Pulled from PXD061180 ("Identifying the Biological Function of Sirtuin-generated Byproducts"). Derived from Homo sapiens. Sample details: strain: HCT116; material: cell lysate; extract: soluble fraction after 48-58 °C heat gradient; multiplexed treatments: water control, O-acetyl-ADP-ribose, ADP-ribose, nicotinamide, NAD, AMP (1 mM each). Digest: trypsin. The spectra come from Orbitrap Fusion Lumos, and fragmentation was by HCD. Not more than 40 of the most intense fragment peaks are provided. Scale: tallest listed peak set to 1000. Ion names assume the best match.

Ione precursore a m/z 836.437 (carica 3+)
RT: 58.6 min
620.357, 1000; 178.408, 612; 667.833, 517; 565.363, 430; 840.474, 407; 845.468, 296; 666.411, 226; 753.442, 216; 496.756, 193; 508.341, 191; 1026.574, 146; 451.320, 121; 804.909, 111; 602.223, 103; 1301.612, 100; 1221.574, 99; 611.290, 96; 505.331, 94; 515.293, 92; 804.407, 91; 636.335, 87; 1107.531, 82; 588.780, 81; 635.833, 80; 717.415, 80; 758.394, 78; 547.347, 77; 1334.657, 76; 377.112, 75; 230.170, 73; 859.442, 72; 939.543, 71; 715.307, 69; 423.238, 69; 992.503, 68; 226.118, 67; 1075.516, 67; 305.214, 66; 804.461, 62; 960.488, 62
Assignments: 451.320 -> y1, 508.341 -> y2, 565.363 -> y3, 666.411 -> y4, 753.442 -> y5, 840.474 -> y6, 939.543 -> y7, 1026.574 -> y8, 505.331 -> b2, 620.357 -> b3, 717.415 -> b4, 845.468 -> b5, 992.503 -> b6, 1107.531 -> b7, 1221.574 -> b8, 1334.657 -> b9, 226.118 -> internal PQ, 377.112 -> internal M[+15.9949]DN, 602.223 -> internal PQM[+15.9949]DN, 715.307 -> internal PQM[+15.9949]DNL, 305.214 -> intact tag
Candidate peptides: {"[+304.2071]-SLDPQM[+15.9949]DNLFSVSSTGGK[+304.2071]": "high, 99%"}
Modifications: a TMTpro tag on the N-terminus, oxidation on M6 and a TMTpro tag on K18 | Chemical formula: C95[13C]14H177N23[15N]4O37S | Share of listed intensity explained: 60% | Protein match: Protocadherin Fat 1 (FAT1, Q14517) | Position in protein: 3581-3598 | Species: Homo sapiens | Measured neutral mass: 2506.289 Da | Residues the ladder does not order: S1-L2